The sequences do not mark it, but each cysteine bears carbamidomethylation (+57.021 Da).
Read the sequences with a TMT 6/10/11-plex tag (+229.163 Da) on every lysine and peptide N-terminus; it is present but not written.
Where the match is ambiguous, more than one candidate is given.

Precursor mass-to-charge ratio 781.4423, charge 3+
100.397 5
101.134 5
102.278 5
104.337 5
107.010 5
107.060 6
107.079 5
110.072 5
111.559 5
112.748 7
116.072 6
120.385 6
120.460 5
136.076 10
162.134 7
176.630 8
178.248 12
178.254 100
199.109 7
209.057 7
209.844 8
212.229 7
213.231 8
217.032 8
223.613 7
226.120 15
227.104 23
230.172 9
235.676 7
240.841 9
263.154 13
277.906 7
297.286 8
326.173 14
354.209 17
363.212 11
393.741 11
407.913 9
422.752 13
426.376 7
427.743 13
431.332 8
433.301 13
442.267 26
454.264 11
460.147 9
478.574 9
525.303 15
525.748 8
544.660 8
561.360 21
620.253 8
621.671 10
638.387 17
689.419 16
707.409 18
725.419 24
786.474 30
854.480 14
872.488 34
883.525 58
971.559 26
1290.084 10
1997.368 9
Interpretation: SHAISFVPEVYPPQQGK
Confidence: high, 99%
Modified residues: only the fixed ones
Formula: C103[13C]8H170N24[15N]2O29
Calculated monoisotopic mass: 2341.2836 Da
Precursor mass error: +9.2 ppm
Matched intensity: 56%
Backbone bonds with an ion: 11 of 16
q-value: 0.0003
Source protein: Rubrerythrin (Dhaf_2235, B8FSQ7)
Position in protein: 50-66
Protein's organism: Desulfitobacterium hafniense
Neutral mass: 2341.305 Da
Residues whose order the peaks leave open: S1-H2, P8-Y11, G16-K17
What each peak is: y2+ +GK 433.301, y3+ +Q 561.360, y4+ +Q 689.419, y5+ +P 786.474, y5++ 393.741, y6+ +P 883.525, y6++ 442.267, b2+ +SH 454.264, b3+ +A 525.303, b3++ 263.154, b4+ +I 638.387, b5+ +S 725.419, b5++ 363.212, b6+ +F 872.488, b7+ +V 971.559, b5-H2O+ 707.409, b5-H2O++ 354.209, b6-H2O+ 854.480, b6-H2O++ 427.743, int(PE-CO) 199.109, int(PQ) 226.120, int(PE) 227.104, int(VPE) 326.173, imm. H 110.072, imm. Y 136.076, cleaved tag 230.172

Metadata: The sample comes from Desulfitobacterium hafniense DCB-2. Experimental condition: strain: DCB-2; material: cells; extract: OFF-Gel peptide fraction; fraction: 09. Protease for the digest: trypsin. The peptide ions were fragmented by HCD; the mass spectrometer was Orbitrap Fusion Lumos.